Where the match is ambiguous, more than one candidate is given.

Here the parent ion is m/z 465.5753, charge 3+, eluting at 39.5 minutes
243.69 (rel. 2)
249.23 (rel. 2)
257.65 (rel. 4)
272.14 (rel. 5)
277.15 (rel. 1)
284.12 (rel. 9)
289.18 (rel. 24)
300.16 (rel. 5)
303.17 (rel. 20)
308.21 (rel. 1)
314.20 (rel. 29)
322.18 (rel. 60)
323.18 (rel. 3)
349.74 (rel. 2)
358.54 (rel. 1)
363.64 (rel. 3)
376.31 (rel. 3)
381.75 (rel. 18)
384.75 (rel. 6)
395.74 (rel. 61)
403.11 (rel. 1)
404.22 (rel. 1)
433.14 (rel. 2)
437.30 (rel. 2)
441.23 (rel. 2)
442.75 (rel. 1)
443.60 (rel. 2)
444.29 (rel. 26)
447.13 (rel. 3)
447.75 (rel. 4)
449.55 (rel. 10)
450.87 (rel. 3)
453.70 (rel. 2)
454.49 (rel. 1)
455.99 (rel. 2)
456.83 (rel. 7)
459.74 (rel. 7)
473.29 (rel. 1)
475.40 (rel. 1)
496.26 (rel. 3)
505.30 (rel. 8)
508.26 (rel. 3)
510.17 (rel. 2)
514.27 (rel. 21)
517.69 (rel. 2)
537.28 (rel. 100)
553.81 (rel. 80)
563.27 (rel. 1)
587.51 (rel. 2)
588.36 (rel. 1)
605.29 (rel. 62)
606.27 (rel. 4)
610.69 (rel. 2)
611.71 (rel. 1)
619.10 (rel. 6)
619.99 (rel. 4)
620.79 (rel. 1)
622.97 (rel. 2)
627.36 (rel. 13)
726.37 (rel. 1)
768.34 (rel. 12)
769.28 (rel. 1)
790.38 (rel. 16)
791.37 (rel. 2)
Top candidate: (tmt)-M(ox)HLYPADFR
Confidence in the match: firm
Elemental formula: C61[13C]4H96N15[15N]O16S; Calculated monoisotopic mass: 1393.7015 Da; Matched intensity: 64%; Bonds covered: 5 of 8; Residues the ladder does not order: M1-H2, A6-D7, F8-R9
Peak assignments: b2++ at 257.65, y5++ at 303.17, b3++ at 314.20, y2 at 322.18, y6++ at 384.75, b4++ at 395.74, y7++ at 441.23, b5++ at 444.29, b2-H2O at 496.26, y4 at 508.26, b2 at 514.27, b7++ at 537.28, y5 at 605.29, y5 isotope at 606.27, b3 at 627.36, y6 at 768.34, y6 isotope at 769.28, b4 at 790.38, b4 isotope at 791.37

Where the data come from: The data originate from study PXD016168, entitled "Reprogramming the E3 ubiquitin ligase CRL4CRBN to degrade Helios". The sample was taken from Homo sapiens. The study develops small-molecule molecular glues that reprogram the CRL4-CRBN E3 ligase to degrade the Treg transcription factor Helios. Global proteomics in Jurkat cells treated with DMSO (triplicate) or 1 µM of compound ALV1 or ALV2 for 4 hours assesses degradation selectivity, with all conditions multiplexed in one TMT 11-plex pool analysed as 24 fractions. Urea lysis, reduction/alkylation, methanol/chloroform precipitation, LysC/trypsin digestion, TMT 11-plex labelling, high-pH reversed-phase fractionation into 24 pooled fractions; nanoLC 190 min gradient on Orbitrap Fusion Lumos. Recorded for this sample: run type: fraction series; strain: Jurkat; material: cells; health: T-cell acute lymphoblastic leukemia cell line; time: 4 hours; tmt channels: vehicle (DMSO) x3, ALV1 1 µM, ALV2 1 µM; fraction: 2. Digest: trypsin. Fragment spectra were generated by CID and measured on Orbitrap Fusion Lumos. Low-resolution MS/MS; allow 0.5 m/z on fragment masses.